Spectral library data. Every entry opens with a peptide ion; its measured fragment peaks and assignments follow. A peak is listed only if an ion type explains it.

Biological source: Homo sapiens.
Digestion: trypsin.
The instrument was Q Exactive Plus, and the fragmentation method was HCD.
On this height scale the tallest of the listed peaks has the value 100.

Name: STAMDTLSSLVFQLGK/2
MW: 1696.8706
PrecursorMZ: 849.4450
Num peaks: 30
101.071 11 Q immonium
104.053 13 M immonium
120.081 29 F immonium
129.102 24 y1-H2O
130.086 12 y1-NH3
147.113 21 y1
171.076 57 b2-H2O
185.164 13 internal LV-CO
189.086 17 b2
203.085 11 internal AM
204.134 34 y2
213.159 15 internal LV
242.113 100 b3-H2O
242.151 11 internal QL
260.124 46 b3
276.134 16 internal FQ
317.218 41 y3
318.112 14 internal AMD
348.122 12 internal MDT
427.266 11 y4-H2O
428.250 19 y4-NH3
445.277 24 y4
592.344 60 y5
691.415 28 y6
804.498 16 y7
891.533 29 y8
978.563 84 y9
1091.646 27 y10
1192.688 20 y11
1307.726 24 y12
Probability correct: 0.99

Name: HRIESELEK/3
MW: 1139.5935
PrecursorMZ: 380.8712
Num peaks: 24
102.055 64 E immonium
110.071 47 H immonium
129.102 90 y1-H2O
130.086 70 y1-NH3
147.113 53 y1
147.587 9 b2^2
217.082 8 internal ES
243.133 8 internal IE
258.144 16 y2-H2O
268.650 19 b4^2
277.140 8 b2-NH3
294.167 14 b2
312.166 14 b5^2
367.682 20 y6^2
376.687 68 b6^2
433.228 15 b7^2
536.295 12 b4
605.314 15 y5
623.324 9 b5
724.372 22 a6
734.360 9 y6
752.367 100 b6
837.456 10 a7
865.453 17 b7
Probability correct: 0.99

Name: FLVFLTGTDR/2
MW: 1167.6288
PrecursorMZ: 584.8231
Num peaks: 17
120.081 100 F immonium
159.077 6 internal TG
175.119 33 y1
185.165 11 internal LV-CO
213.160 12 internal LV
219.148 10 internal VF-CO
233.165 85 a2
247.143 10 internal VF
261.159 70 b2
360.228 17 b3
448.215 15 y4
532.234 4 y5-NH3
549.261 34 y5
662.346 34 y6
791.410 4 y7-H2O
809.413 67 y7
908.482 46 y8
Probability correct: 0.99